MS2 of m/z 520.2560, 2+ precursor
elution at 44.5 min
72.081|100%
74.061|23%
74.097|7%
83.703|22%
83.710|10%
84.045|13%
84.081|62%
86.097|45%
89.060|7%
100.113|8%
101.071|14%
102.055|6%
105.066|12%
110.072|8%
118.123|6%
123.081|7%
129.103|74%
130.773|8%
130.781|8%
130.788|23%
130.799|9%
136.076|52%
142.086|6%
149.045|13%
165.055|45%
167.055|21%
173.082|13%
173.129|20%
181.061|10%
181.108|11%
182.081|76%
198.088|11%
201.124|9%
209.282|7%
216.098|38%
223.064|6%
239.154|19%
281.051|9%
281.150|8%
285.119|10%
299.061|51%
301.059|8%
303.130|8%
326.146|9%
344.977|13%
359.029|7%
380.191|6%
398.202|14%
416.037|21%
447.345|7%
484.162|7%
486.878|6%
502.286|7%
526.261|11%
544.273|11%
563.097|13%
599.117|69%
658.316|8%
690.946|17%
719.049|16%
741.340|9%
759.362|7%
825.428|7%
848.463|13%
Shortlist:
  SQSIQNTVY 99%
PTMs: none; Elemental formula: C44H70N12O17; Mass error: -0.7 ppm; Matched intensity: 37%; Cleavages seen: 6 of 8; Taxon: Homo sapiens
What each peak is:
* 72.081 = V immonium
* 74.061 = T immonium
* 84.045 = Q-NH3 immonium
* 86.097 = L/I immonium
* 101.071 = Q immonium
* 136.076 = Y immonium
* 182.081 = y1
* 198.088 = b2-H2O
* 216.098 = b2
* 281.150 = y2
* 285.119 = b3-H2O
* 303.130 = b3
* 398.202 = b4-H2O
* 526.261 = b5-H2O
* 544.273 = b5
* 658.316 = b6
* 759.362 = b7

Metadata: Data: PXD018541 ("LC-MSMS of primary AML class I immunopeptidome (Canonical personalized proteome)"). Sample: Homo sapiens. Sample details: material: leukemic blasts; clinical group: acute myeloid leukemia; extract: MHC class I peptides. Protease treatment was omitted before the peptides were measured. Instrument for these spectra: Q Exactive HF.